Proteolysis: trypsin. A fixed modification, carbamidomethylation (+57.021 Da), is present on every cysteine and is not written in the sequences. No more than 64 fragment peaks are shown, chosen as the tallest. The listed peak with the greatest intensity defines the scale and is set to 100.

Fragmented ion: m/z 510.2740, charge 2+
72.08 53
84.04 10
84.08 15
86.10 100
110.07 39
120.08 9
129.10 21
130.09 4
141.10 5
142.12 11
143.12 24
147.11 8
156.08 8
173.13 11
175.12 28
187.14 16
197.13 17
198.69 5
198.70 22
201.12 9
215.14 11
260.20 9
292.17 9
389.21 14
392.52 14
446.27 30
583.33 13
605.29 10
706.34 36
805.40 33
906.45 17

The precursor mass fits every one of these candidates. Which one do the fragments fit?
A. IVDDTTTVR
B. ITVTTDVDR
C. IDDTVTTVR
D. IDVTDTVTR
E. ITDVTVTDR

Answer: B

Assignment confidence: confident
Peak annotations:
- 175.12: y1
- 389.21: y3
- 605.29: y5
- 706.34: y6
- 805.40: y7
- 906.45: y8
- 215.14: b2
- 197.13: b2-H2O
- 187.14: a2
- 173.13: int(TV-CO)
- 201.12: int(TV)
- 72.08: immonium V
- 86.10: immonium L/I